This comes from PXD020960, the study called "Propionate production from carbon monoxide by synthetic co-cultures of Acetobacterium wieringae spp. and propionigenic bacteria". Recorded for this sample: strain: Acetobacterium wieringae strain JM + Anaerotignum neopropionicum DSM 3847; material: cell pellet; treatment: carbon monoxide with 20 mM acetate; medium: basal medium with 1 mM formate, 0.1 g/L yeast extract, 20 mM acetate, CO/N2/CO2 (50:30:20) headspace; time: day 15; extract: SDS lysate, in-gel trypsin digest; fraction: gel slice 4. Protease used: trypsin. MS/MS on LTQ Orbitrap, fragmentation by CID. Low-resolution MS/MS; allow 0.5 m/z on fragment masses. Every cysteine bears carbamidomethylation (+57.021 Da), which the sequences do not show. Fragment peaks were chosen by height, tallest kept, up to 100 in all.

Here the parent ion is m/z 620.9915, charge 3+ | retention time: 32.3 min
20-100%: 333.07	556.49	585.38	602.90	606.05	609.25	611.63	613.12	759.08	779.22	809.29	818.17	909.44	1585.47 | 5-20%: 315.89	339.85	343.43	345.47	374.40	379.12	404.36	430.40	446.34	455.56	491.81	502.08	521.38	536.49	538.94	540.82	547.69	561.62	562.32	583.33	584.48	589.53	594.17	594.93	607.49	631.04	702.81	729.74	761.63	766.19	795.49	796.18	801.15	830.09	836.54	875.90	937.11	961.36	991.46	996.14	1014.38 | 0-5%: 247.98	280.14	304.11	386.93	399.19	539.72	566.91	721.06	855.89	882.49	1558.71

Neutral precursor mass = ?
The neutral mass is 1859.953 Da, from (m/z − 1.00728) × 3.

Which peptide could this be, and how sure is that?
LLIDEAEKIDDTTATGR (99%)

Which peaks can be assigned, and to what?
* 333.07 = y3+
* 404.36 = y4+
* 606.05 = y6+
* 836.54 = y8+
* 761.63 = y14++
* 818.17 = y15++
* 583.33 = y16+++
* 584.48 = b5+
* 729.74 = b13++
* 594.93 = y11-H2O++

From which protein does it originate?
Beta-hydroxyacyl-ACP dehydratase (FXB42_05985, A0A5D0WR21, Acetobacterium wieringae), residues 17 to 33.

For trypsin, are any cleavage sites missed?
1, after K8.